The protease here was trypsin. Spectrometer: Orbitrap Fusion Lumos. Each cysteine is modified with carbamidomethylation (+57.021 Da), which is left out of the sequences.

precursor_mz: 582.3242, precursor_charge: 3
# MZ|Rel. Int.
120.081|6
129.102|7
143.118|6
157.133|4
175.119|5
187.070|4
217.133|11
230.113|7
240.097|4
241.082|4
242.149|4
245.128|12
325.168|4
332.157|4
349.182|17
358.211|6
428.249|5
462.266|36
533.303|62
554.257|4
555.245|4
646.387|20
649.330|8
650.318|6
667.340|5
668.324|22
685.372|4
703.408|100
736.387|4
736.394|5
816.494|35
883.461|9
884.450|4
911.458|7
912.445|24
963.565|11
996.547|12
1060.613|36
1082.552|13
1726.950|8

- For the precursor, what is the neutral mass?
  1743.951 Da, found by subtracting 1.00728 from the m/z and multiplying the difference by 3.

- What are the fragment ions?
  y1 at 175.119; y3 at 349.182; y4 at 462.266; y5 at 533.303; y6 at 646.387; y7 at 703.408; y8 at 816.494; y9 at 963.565; y10 at 1060.613; y3-NH3 at 332.157; b2-H2O at 240.097; b2-NH3 at 241.082; b5-H2O at 554.257; b5-NH3 at 555.245; b6-H2O at 667.340; b6-NH3 at 668.324; b8-H2O at 911.458; b8-NH3 at 912.445; b10-NH3 at 1082.552; a2 at 230.113; internal-EG at 187.070; internal-PF-CO at 217.133; internal-GLA at 242.149; internal-PF at 245.128; internal-LPF at 358.211; internal-GEKL at 428.249; imm(F) at 120.081

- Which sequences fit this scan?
  QEGEKLPFLGLALSSR, near certain

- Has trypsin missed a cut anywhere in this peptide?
  Cleavage did not occur after K5; the total is 1.